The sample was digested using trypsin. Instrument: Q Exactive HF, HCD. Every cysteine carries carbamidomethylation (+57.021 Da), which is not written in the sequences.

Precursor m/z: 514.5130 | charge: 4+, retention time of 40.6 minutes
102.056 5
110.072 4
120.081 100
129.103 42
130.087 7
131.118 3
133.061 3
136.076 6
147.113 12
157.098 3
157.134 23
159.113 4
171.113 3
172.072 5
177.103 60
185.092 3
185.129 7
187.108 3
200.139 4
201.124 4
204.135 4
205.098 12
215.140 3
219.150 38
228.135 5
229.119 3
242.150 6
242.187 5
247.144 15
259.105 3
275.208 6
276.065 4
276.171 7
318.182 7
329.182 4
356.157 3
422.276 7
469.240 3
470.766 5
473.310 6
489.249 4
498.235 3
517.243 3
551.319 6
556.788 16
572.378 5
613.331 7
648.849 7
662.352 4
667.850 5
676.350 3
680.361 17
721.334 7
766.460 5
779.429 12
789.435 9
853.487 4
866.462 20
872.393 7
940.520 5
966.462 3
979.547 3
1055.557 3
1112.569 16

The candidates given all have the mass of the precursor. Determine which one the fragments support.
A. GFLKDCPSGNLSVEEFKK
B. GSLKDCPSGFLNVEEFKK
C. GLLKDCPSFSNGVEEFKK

Best fit: A
Totals of matched b and y ions: 12 for A, 6 for B and 7 for C.

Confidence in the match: 99%
What each peak is:
y1	147.11
y2	275.21
y3	422.28
y4	551.32
y5	680.36
y6	779.43
y7	866.46
y8	979.55
y12 2+	667.85
b2	205.10
b3	318.18
b6	721.33
y1-H2O	129.10
y1-NH3	130.09
y5-H2O	662.35
a2	177.10
int. PS-CO	157.10
int. SV-CO	159.11
int. GN	172.07
int. PS	185.09
int. SV	187.11
int. NL-CO	200.14
int. LS	201.12
int. NL	228.14
int. VE	229.12
int. LK	242.19
int. SGN	259.11
int. DC	276.07
int. FK	276.17
int. PSGN	356.16
int. PSGNL	469.24
int. LKDC	517.24
immonium E	102.06
immonium F	120.08